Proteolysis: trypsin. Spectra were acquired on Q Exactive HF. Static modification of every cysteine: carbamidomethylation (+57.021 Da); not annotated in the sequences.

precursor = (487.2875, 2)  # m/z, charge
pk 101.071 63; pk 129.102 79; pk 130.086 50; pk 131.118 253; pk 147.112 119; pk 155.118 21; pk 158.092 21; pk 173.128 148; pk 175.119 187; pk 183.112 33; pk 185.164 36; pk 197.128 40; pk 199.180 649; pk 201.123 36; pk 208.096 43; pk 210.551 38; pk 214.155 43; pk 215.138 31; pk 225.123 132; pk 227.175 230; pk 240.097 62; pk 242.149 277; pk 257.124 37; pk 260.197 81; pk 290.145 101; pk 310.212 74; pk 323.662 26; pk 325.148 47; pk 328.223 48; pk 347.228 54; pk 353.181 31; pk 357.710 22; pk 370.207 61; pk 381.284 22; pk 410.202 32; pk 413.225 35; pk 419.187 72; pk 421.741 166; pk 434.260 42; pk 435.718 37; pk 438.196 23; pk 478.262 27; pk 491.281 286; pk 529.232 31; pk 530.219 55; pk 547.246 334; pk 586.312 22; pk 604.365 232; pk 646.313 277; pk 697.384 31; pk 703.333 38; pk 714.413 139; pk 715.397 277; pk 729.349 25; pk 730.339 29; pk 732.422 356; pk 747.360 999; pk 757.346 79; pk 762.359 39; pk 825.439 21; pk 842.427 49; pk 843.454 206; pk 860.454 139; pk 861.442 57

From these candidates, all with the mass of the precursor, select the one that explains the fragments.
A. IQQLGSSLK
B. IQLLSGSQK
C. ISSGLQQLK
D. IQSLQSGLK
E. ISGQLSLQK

Best fit: A
Matched b and y fragment ions: 9 for A, 3 for B, 4 for C, 4 for D and 3 for E.

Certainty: 0.99
Assigned peaks:
732.42 → y7
491.28 → y5
242.15 → b2
715.40 → y7-NH3
604.37 → y6
843.45 → y8-NH3
421.74 → y8-H2O²⁺
714.41 → y7-H2O
225.12 → b2-NH3
147.11 → y1
260.20 → y2
129.10 → y1-H2O
101.07 → imm Q
370.21 → b3
347.23 → y3
130.09 → y1-NH3
214.16 → a2
434.26 → y4
353.18 → b3-NH3
357.71 → y7-H2O²⁺
Another precursor seems to contribute: LLTVQEDR (2+, m/z 487.27): y1 175.12, b2 227.18, y2 290.15, b3 328.22, y3 419.19, y4 547.25, y5 646.31, y6 747.36